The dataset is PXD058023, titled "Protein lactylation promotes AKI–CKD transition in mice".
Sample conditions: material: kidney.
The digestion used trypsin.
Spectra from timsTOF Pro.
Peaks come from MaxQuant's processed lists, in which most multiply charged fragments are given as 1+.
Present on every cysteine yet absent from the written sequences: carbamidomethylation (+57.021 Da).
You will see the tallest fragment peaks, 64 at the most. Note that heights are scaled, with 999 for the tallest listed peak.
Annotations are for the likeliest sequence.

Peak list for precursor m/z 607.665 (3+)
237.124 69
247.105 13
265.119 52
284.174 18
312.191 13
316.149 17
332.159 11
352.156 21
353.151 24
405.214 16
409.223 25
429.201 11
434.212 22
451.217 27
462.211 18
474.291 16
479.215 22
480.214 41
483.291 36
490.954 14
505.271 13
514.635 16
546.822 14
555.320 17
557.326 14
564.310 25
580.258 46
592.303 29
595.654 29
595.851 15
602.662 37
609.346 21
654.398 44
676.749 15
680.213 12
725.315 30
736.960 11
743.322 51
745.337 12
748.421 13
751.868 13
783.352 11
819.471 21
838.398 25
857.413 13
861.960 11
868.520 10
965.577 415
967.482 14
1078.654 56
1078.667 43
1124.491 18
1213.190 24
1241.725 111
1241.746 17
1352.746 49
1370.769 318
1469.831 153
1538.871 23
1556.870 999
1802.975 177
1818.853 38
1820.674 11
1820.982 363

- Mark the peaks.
  1556.870  y13
965.577  y8
1820.982  precursor
1370.769  y11
1469.831  y12
1241.725  y10
237.124  a2
265.119  b2
743.322  b6
1352.746  y11-H2O
580.258  b5
654.398  y6
1078.667  y9
483.291  y8++
725.315  b6-H2O
451.217  b4
838.398  b7-H2O
1538.871  y13-H2O
479.215  int. YSVE
352.156  b3
284.174  y2
555.320  y5
316.149  int. SVE
474.291  y8-H2O++
312.191  int. PK[+86.0368]
247.105  b2-H2O
868.520  y7

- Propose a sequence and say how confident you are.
  TYSVEYLPK[+86.0368]VTGLHK (0.90)

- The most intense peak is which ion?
  The ion y13 gives the peak at m/z 1556.870; it corresponds to the last 13 residues (SVEYLPKVTGLHK), charge 1+.

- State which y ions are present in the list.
  y2, y5, y6, y7, y8, y9, y10, y11, y12 and y13.